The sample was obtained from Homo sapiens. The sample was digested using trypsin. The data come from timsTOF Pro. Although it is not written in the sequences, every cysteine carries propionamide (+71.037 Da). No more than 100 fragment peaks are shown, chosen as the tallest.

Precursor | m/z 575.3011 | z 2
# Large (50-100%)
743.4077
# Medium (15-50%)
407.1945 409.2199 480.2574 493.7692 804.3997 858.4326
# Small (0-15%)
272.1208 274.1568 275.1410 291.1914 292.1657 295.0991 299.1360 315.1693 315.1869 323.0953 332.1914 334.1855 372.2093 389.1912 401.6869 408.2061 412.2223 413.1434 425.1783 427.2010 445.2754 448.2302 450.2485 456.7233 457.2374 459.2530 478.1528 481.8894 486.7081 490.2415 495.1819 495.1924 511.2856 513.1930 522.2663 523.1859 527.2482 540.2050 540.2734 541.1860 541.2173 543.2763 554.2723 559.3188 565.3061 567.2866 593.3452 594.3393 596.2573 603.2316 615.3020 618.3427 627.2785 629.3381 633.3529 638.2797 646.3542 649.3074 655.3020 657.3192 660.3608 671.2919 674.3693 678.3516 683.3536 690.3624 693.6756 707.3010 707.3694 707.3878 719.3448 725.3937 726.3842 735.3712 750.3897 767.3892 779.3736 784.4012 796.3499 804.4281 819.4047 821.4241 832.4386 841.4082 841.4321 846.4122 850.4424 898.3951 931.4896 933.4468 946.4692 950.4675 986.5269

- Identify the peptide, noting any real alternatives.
  YKDPSNLQGK 99%

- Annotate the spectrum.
  y3 +QGK (332.1914); y4 +L (445.2754); y5 +N (559.3188); y6 +S (646.3542); y7 +P (743.4077); y7^2 (372.2093); y8 +D (858.4326); y9 +K (986.5269); y9^2 (493.7692); b2 +YK (292.1657); b3 +D (407.1945); b8 (946.4692); y3-NH3 (315.1693); y7-H2O (725.3937); y7-NH3 (726.3842); y8-NH3 (841.4082); b2-H2O (274.1568); b2-NH3 (275.1410); int(PSN) (299.1360); int(PSNL) (412.2223)

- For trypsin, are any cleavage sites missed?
  1, on the C-terminal side of K2.